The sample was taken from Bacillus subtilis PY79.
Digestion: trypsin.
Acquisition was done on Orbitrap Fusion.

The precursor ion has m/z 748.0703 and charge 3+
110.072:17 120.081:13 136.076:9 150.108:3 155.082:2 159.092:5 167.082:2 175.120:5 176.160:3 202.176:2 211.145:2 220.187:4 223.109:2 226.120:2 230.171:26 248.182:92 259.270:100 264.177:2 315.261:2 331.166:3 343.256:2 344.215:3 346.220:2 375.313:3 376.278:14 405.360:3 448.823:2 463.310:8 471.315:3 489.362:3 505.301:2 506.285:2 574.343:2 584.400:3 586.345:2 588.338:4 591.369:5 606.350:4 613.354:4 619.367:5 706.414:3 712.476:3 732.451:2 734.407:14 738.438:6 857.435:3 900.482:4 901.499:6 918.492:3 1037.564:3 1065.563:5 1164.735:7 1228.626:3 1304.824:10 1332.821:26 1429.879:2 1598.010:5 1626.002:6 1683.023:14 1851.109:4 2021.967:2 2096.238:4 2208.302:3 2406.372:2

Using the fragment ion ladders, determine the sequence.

The precursor m/z of 748.0703 at charge 3+ translates to a neutral mass of 2241.189 Da.

y series read C-terminus first; origin at water plus a proton (19.018):
y1 376.278: +357.260 = K(+229.16)
y2 463.310: +87.032 = S
y3 591.369: +128.059 = Q
y4 738.438: +147.069 = F
y5 901.499: +163.061 = Y
Intact peptide (MH+) less the final y ion: 1340.70 = a stretch that the mass alone does not identify

b series, N-terminal end first, starting from the mass of a proton (1.007):
b 505.301: +504.294 = possibly F + Q, after taking off the terminal +229.16 (order not shown)
b 606.350: +101.049 = T
b 734.407: +128.057 = Q
b 918.492: +184.085 = possibly P + S (order not shown)
b 1065.563: +147.071 = F
b 1228.626: +163.063 = Y

Joining the ladders at b 1228.626 and y 901.499: 113.08 = L/I

Reading, N- to C-terminus: [gap 504.294]TQ[gap 184.085]FYLYFQSK(+229.16) (unresolved stretches are given as masses). Read L as L or I.

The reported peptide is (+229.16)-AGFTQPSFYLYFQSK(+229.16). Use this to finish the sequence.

The gap of 504.294 is (+229.16)-AGF, calculated 504.290.
The gap of 184.085 is PS, calculated 184.085.
Total: 2241.188 Da calculated, 2241.189 Da from the precursor.

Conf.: confident
Annotation: imm F (120.081), imm Y (136.076), intact tag (230.171), y1 (376.278), y2 (463.310), b3 (505.301), y3-17 (574.343), b4-18 (588.338), y3 (591.369), b4 (606.350), a5 (706.414), b5 (734.407), y4 (738.438), b7-18 (900.482), y5 (901.499), b7 (918.492), a8 (1037.564), b8 (1065.563), b9 (1228.626)